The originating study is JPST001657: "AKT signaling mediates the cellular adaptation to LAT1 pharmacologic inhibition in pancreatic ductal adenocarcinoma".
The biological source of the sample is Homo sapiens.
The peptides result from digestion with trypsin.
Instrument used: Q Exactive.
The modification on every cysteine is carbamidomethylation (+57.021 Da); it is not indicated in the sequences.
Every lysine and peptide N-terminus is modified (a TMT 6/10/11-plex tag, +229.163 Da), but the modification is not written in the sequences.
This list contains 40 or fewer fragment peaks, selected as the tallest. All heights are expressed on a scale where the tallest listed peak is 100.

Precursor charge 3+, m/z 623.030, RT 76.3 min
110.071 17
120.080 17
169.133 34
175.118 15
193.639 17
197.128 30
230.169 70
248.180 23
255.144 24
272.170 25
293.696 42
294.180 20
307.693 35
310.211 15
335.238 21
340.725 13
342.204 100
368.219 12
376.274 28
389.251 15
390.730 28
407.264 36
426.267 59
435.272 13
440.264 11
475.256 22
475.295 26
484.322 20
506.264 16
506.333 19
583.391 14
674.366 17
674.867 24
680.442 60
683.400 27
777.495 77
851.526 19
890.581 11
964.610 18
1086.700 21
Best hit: RVES(+79.97)PVLPPVLVPR
P(correct): 99%
PTMs: phosphorylation on S4
Elemental formula: C80[13C]4H145N21[15N]O23P
Theoretical neutral mass: 1866.0695 Da
Matched intensity: 66%
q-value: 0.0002
Neutral mass: 1866.068 Da
Residues whose order the peaks leave open: V2-E3, P5-V6, L11-V12
Fragment annotation: internal-PV-CO (169.13) | y1 (175.12) | b1 2+ (193.64) | internal-PV (197.13) | cleaved tag (230.17) | y2-NH3 (255.14) | y2 (272.17) | internal-PPV (294.18) | b3 2+ (307.69) | internal-PVL (310.21) | y6 2+ (340.73) | b4-H3PO4 2+ (342.20) | y7 2+ (389.25) | b5-H3PO4 2+ (390.73) | internal-PVLP (407.26) | b6-H3PO4 2+ (440.26) | y4 (484.32) | internal-PPVLV (506.33) | y5 (583.39) | y6 (680.44) | b4-H3PO4 (683.40) | y7 (777.50) | y8 (890.58) | y10 (1086.70)